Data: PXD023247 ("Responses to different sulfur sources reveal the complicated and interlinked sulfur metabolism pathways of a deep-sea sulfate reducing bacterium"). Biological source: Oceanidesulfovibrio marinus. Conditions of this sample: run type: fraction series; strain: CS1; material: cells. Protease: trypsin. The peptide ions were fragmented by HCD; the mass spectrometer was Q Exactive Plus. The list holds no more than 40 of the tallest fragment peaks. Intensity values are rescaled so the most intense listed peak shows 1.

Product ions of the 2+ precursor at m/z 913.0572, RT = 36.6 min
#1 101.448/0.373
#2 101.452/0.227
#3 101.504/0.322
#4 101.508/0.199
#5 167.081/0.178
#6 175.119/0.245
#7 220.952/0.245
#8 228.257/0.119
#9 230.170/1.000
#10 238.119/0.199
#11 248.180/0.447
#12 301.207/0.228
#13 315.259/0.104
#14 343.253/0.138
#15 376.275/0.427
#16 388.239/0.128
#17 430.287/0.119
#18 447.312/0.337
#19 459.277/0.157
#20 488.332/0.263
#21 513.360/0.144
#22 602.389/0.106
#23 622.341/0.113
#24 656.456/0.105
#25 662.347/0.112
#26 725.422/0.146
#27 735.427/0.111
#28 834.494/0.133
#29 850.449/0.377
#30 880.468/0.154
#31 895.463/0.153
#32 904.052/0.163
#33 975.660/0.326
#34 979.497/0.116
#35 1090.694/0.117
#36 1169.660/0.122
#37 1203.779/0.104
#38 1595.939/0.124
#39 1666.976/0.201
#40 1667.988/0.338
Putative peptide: [+229.1629]-ASAYLDELK[+229.1629]K[+229.1629]
Match probability: 99%
Close rivals: none
Monoisotopic mass: 1824.0965 Da
Mass error: +1.8 ppm
Explained intensity: 41%
Backbone bonds with an ion: 8 of 9
Species: Oceanidesulfovibrio marinus
Neutral mass: 1824.100 Da
Stretches of unproven order: L8-K9
Interpreted peaks: {"376.28": "y1", "975.66": "y4", "1090.69": "y5", "1203.78": "y6", "602.39": "y6^2+", "301.21": "b1", "388.24": "b2", "459.28": "b3", "622.34": "b4", "735.43": "b5", "850.45": "b6", "979.50": "b7", "725.42": "b9^2+", "904.05": "parent-H2O^2+", "230.17": "intact tag"}